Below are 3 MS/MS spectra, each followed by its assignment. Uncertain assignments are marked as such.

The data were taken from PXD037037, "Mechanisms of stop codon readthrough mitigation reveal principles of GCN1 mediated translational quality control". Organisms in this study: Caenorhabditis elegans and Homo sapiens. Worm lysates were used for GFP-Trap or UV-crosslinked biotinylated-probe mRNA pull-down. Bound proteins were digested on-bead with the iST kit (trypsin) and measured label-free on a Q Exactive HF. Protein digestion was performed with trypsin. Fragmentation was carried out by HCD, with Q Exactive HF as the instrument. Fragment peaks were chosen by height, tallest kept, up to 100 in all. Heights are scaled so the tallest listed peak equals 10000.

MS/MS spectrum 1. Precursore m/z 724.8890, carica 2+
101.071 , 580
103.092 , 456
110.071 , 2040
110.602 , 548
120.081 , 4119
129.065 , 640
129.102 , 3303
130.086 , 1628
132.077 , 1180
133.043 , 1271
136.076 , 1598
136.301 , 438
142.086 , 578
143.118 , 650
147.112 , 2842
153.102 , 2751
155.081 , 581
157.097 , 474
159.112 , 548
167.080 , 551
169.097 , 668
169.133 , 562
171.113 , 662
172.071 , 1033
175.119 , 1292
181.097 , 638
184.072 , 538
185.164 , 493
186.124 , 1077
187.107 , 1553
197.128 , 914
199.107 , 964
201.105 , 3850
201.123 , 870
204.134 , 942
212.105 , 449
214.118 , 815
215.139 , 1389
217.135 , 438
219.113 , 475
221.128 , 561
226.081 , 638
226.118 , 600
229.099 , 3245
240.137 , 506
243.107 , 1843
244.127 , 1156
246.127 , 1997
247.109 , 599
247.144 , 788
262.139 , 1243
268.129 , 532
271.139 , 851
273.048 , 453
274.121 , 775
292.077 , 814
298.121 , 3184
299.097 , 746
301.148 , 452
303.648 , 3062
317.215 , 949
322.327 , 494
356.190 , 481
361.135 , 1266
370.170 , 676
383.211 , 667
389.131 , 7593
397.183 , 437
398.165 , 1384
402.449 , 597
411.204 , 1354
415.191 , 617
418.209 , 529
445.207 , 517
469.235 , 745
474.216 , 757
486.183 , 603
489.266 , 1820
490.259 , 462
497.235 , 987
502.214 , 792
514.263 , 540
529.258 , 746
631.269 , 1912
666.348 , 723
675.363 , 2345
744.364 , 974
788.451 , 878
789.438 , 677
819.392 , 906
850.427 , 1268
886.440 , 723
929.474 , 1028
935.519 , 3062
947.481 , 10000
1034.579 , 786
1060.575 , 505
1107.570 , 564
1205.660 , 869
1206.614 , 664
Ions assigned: 147.112 y1; 262.139 y2; 489.266 y4; 675.363 y5; 788.451 y6; 935.519 y7; 1034.579 y8; 1205.660 y10; 244.127 b3; 301.148 b4; 415.191 b5; 514.263 b6; 129.102 y1-18; 130.086 y1-17; 226.118 b3-18; 397.183 b5-18; 398.165 b5-17; 497.235 b6-17; 214.118 int GVG; 271.139 int VGN; 418.209 int GNVF; 529.258 int K(+58.01)NLD; 120.081 Imm-F
Proposed peptide: SGVGNVFIK(+58.01)NLDK
Reliability: moderate

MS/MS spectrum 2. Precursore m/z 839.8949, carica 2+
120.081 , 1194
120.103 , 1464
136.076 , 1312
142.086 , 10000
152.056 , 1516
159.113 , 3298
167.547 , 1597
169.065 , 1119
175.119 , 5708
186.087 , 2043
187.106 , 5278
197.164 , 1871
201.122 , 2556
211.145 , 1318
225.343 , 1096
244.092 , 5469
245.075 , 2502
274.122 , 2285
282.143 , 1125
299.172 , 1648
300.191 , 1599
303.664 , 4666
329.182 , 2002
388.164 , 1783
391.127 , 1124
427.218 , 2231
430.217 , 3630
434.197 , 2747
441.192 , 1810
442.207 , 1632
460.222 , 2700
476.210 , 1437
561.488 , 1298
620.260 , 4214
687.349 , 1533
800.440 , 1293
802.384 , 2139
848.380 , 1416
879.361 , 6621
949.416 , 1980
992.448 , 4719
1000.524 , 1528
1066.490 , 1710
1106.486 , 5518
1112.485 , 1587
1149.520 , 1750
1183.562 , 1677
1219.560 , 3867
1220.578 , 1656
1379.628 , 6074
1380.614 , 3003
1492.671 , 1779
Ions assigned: 175.119 y1; 434.197 y4; 620.260 y6; 879.361 y8; 992.448 y9; 1106.486 y10; 1219.560 y11; 1379.628 y12; 1492.671 y13; 300.191 b2; 460.222 b3; 687.349 b5; 800.440 b6; 442.207 b3-18; 159.113 a1; 388.164 int C(+57.02)LN
Proposed peptide: K(+58.01)LC(+57.02)LNIC(+57.02)VGESGDR
Reliability: moderate

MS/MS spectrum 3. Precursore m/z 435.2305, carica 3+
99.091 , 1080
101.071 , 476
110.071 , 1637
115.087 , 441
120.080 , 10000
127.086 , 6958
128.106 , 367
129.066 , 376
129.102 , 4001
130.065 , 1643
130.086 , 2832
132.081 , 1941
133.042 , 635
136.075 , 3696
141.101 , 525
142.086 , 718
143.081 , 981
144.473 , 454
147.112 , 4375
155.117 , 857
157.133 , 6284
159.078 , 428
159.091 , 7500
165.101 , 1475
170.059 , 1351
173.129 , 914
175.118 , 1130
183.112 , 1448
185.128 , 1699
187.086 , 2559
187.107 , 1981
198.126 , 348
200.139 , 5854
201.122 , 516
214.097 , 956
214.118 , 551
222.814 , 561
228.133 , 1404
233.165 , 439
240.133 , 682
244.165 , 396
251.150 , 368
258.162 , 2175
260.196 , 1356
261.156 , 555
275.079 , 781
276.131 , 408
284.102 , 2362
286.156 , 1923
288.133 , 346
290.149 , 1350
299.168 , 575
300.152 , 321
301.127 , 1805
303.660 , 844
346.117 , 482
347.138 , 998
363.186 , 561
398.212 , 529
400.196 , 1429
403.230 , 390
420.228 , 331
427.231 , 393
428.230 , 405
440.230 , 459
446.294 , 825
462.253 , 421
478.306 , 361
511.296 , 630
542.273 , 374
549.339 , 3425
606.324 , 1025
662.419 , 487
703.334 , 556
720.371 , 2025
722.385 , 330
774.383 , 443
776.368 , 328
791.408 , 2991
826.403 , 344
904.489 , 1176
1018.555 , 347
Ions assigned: 147.112 y1; 260.196 y2; 446.294 y3; 606.324 y4; 720.371 y5; 791.408 y6; 904.489 y7; 286.156 b2; 400.196 b3; 129.102 y1-18; 130.086 y1-17; 703.334 y5-17; 774.383 y6-17; 258.162 a2; 299.168 int NLA; 346.117 int ANC(+57.02); 133.042 Imm-C(cam); 159.091 Imm-W
Proposed peptide: VWNLANC(+57.02)K(+58.01)LK
Reliability: moderate